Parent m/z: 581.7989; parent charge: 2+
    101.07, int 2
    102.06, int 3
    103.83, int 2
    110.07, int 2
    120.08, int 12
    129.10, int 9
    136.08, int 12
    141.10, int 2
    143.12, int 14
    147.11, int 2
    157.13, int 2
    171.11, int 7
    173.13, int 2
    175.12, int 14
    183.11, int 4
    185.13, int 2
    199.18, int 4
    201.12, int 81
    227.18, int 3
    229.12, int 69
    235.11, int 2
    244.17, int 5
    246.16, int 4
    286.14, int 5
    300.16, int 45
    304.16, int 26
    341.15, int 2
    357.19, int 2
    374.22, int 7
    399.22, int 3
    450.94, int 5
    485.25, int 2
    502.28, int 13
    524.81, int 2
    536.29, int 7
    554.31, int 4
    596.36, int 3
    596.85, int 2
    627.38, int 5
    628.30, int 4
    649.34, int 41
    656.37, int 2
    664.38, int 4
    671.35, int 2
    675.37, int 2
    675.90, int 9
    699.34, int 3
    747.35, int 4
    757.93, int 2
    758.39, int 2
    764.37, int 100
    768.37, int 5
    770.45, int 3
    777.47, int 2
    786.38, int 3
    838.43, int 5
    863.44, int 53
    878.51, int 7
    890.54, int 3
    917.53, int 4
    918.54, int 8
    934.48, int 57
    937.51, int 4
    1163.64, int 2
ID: DLAVDFQQAR
Probability correct: 0.99
Modifications: none | Intensity explained: 75% | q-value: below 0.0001 | From protein: 4-hydroxy-tetrahydrodipicolinate synthase (dapA, A0A1M6B6J5) | Residues: 19-28 | Precursor neutral mass: 1161.583 Da | Residues whose order the peaks leave open: D1-L2
Interpreted peaks:
    101.07, int 2 "Imm-Q"
    102.06, int 3 "?"
    103.83, int 2 "?"
    110.07, int 2 "?"
    120.08, int 12 "Imm-F"
    129.10, int 9 "?"
    136.08, int 12 "?"
    141.10, int 2 "?"
    143.12, int 14 "int AV-CO"
    147.11, int 2 "?"
    157.13, int 2 "int LA-CO"
    171.11, int 7 "int AV"
    173.13, int 2 "?"
    175.12, int 14 "y1"
    183.11, int 4 "?"
    185.13, int 2 "int LA"
    199.18, int 4 "?"
    201.12, int 81 "a2"
    227.18, int 3 "?"
    229.12, int 69 "b2"
    235.11, int 2 "?"
    244.17, int 5 "?"
    246.16, int 4 "y2"
    286.14, int 5 "int AVD"
    300.16, int 45 "b3"
    304.16, int 26 "?"
    341.15, int 2 "?"
    357.19, int 2 "y3-NH3"
    374.22, int 7 "y3"
    399.22, int 3 "b4"
    450.94, int 5 "?"
    485.25, int 2 "y4-NH3"
    502.28, int 13 "y4"
    524.81, int 2 "?"
    536.29, int 7 "?"
    554.31, int 4 "?"
    596.36, int 3 "?"
    596.85, int 2 "?"
    627.38, int 5 "?"
    628.30, int 4 "?"
    649.34, int 41 "y5"
    656.37, int 2 "?"
    664.38, int 4 "?"
    671.35, int 2 "?"
    675.37, int 2 "?"
    675.90, int 9 "?"
    699.34, int 3 "?"
    747.35, int 4 "y6-NH3"
    757.93, int 2 "?"
    758.39, int 2 "?"
    764.37, int 100 "y6"
    768.37, int 5 "?"
    770.45, int 3 "?"
    777.47, int 2 "?"
    786.38, int 3 "?"
    838.43, int 5 "?"
    863.44, int 53 "y7"
    878.51, int 7 "?"
    890.54, int 3 "?"
    917.53, int 4 "?"
    918.54, int 8 "?"
    934.48, int 57 "y8"
    937.51, int 4 "?"
    1163.64, int 2 "?"

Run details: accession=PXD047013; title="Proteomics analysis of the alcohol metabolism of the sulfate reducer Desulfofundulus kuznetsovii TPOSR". Biological source: Desulfofundulus sp. TPOSR. Enzyme used for proteolysis: trypsin. Spectra were recorded on Orbitrap Exploris 480 using HCD fragmentation.